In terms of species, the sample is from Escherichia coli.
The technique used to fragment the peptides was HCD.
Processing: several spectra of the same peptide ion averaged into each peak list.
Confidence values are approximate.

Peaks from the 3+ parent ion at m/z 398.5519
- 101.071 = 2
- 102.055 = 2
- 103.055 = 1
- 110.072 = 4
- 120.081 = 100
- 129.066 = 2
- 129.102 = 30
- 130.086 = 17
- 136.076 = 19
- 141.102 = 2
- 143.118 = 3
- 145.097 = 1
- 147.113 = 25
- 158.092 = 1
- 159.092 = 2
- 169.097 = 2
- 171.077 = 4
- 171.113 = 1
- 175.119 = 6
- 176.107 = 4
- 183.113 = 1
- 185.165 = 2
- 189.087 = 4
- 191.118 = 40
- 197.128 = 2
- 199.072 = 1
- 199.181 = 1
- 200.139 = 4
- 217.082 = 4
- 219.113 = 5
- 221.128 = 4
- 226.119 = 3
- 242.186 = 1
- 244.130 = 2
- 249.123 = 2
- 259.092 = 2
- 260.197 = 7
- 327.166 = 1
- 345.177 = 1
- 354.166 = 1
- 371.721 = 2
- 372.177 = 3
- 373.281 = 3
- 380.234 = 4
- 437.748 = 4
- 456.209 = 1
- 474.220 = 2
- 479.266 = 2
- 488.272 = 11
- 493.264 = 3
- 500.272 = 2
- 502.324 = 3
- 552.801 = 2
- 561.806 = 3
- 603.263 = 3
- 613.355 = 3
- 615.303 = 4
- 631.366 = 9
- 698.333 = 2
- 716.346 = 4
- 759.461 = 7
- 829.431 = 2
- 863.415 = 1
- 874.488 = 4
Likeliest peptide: AFTDKEELLK [almost certain, 99%]
Elemental formula: C54H88N12O18
Calculated mass: 1192.6340 Da
Cleavages seen: 9 of 9
Source protein: Protein SopB (sopB, P62558)
Position in protein: 227-236
Residues whose order the peaks leave open: none
Peak labels:
- 101.071 = 2 none
- 102.055 = 2 imm E
- 103.055 = 1 none
- 110.072 = 4 none
- 120.081 = 100 imm F
- 129.066 = 2 none
- 129.102 = 30 y1-H2O
- 130.086 = 17 y1-NH3
- 136.076 = 19 none
- 141.102 = 2 none
- 143.118 = 3 none
- 145.097 = 1 none
- 147.113 = 25 y1
- 158.092 = 1 none
- 159.092 = 2 none
- 169.097 = 2 none
- 171.077 = 4 none
- 171.113 = 1 none
- 175.119 = 6 none
- 176.107 = 4 none
- 183.113 = 1 none
- 185.165 = 2 none
- 189.087 = 4 internal-TD-CO
- 191.118 = 40 a2
- 197.128 = 2 none
- 199.072 = 1 internal-TD-H2O
- 199.181 = 1 none
- 200.139 = 4 none
- 217.082 = 4 internal-TD
- 219.113 = 5 b2
- 221.128 = 4 internal-FT-CO
- 226.119 = 3 none
- 242.186 = 1 y2-H2O
- 244.130 = 2 internal-DK
- 249.123 = 2 internal-FT
- 259.092 = 2 internal-EE
- 260.197 = 7 y2
- 327.166 = 1 internal-TDK-H2O
- 345.177 = 1 internal-TDK
- 354.166 = 1 internal-EEL-H2O
- 371.721 = 2 y6-NH3^2
- 372.177 = 3 internal-EEL
- 373.281 = 3 y3
- 380.234 = 4 y6^2
- 437.748 = 4 y7^2
- 456.209 = 1 none
- 474.220 = 2 internal-TDKE
- 479.266 = 2 y8-H2O^2
- 488.272 = 11 y8^2
- 493.264 = 3 none
- 500.272 = 2 internal-KEEL
- 502.324 = 3 y4
- 552.801 = 2 y9-H2O^2
- 561.806 = 3 y9^2
- 603.263 = 3 none
- 613.355 = 3 y5-H2O
- 615.303 = 4 none
- 631.366 = 9 y5
- 698.333 = 2 none
- 716.346 = 4 none
- 759.461 = 7 y6
- 829.431 = 2 none
- 863.415 = 1 none
- 874.488 = 4 y7